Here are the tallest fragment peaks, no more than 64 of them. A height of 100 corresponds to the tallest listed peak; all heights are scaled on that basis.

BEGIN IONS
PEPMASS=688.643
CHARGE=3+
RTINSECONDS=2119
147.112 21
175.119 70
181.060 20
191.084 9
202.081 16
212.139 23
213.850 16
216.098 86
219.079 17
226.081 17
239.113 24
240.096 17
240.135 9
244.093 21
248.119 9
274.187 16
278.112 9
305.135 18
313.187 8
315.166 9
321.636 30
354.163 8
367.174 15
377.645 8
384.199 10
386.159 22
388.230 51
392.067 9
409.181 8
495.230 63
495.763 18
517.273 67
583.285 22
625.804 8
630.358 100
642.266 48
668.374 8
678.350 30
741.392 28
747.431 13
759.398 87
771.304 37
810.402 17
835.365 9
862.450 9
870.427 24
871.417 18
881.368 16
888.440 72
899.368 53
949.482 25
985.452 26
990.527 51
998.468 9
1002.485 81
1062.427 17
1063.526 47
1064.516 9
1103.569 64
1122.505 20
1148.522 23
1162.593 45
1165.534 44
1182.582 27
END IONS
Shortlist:
  HTQQM[Oxidation]EQYNEELENVR, probability 99%
Mods: oxidation on M5
Matched intensity: 62%
Observed mass: 2062.907 Da
Order taken from the database: H1-T2
Fragment matches:
  175.12 y1
  216.10 NE-CO internal
  226.08 NE-H2O internal
  239.11 b2
  244.09 NE internal
  248.12 b4++
  274.19 y2
  278.11 YN internal
  321.64 b5++
  367.17 b3
  377.65 b6-NH3++
  386.16 b6++
  388.23 y3
  495.23 b4
  517.27 y4
  630.36 y5
  642.27 b5
  741.39 y6-H2O
  759.40 y6
  771.30 b6
  835.37 b7-CH4SO
  870.43 y7-H2O
  871.42 y7-NH3
  888.44 y7
  899.37 b7
  985.45 y8-NH3
  1002.49 y8
  1062.43 b8
  1148.52 y9-NH3

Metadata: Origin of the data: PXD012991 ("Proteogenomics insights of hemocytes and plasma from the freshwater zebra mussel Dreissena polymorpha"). The sample was taken from Dreissena polymorpha. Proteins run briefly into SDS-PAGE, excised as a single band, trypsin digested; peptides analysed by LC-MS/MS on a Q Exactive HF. Digestion of the proteins employed trypsin.